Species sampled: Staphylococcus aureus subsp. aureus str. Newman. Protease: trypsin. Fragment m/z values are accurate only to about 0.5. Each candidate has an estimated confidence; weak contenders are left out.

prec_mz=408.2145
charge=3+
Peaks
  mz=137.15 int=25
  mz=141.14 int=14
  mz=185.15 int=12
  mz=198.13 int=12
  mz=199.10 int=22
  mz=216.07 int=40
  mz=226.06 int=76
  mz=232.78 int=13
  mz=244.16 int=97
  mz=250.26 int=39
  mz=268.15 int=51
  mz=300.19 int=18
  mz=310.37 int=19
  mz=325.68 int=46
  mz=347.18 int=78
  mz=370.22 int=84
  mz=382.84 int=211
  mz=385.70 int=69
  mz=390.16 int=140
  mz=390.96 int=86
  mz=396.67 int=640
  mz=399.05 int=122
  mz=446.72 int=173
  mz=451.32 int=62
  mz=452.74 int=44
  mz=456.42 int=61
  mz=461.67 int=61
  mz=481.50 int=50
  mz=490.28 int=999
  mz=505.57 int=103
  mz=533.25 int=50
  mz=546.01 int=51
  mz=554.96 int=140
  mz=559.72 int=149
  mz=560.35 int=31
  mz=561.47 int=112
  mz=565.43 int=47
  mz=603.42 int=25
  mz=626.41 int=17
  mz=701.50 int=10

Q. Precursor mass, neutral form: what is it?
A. 1221.622 Da, from (m/z − 1.00728) × 3.

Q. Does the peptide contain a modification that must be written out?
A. Yes, it bears a heavy SILAC label on R9 and a heavy SILAC label on R10.

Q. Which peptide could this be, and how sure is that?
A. NESLEDALR(+10.01)R(+10.01), confident, 99%

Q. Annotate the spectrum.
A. 268.15 is y4^2, 325.68 is y5^2, 390.16 is y6^2, 446.72 is y7^2, 490.28 is y8^2, 554.96 is y9^2, 370.22 is y9^3, 244.16 is b2, 226.06 is b2-18, 216.07 is a2

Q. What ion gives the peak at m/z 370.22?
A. m/z 370.22: y9^3, the last 9 residues (ESLEDALRR), charge 3+.